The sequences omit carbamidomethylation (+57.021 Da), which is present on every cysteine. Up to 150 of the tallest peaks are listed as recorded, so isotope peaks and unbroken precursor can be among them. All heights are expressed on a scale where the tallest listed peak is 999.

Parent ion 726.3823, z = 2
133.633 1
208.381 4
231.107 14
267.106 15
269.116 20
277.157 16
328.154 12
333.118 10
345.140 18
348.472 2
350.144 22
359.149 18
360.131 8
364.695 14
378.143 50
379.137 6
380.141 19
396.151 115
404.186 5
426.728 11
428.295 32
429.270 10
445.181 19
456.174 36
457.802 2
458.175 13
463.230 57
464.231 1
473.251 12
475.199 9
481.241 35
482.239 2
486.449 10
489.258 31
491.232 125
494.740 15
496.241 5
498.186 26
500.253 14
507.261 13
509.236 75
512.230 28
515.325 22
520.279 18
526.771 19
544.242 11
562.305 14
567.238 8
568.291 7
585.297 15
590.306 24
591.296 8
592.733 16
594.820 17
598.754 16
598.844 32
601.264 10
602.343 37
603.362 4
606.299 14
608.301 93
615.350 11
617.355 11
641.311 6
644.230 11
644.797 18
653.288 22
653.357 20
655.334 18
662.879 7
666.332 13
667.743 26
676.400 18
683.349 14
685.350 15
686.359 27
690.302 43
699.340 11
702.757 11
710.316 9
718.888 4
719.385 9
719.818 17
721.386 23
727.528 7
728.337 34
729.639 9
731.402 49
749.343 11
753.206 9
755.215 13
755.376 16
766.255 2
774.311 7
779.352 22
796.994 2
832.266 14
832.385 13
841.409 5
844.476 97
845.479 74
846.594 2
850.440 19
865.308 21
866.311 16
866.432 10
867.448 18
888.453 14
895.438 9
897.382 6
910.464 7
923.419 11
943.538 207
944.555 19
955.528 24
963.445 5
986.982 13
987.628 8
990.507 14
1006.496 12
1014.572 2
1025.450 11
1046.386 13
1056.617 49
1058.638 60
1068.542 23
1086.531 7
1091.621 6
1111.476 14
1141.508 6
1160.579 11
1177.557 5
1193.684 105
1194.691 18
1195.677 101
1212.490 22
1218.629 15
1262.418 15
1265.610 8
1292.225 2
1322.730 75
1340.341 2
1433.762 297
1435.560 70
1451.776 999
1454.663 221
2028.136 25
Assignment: EEHIVLESSPLAK - high
Calculated monoisotopic mass: 1450.7668 Da
Matched intensity: 50%
Bonds covered: 9 of 12
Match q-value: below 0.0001
Fragment matches: b3-H2O = 378.14, b3 = 396.15, y4 = 428.30, a4 = 481.24, b4-H2O = 491.23, b4 = 509.24, y5 = 515.33, y6 = 602.34, b5 = 608.30, y12-NH3++ = 653.36, b6 = 721.39, y7 = 731.40, y8 = 844.48, y8 M+1 = 845.48, b7 = 850.44, y9 = 943.54, b9-H2O = 1006.50, y10 = 1056.62, y11 = 1193.68, y11 M+1 = 1194.69, y12 = 1322.73, p = 1451.78

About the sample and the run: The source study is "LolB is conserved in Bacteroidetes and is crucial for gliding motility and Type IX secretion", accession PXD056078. Sample organism: Flavobacterium johnsoniae. Protein cleavage by trypsin. Mass spectrometer: timsTOF Pro.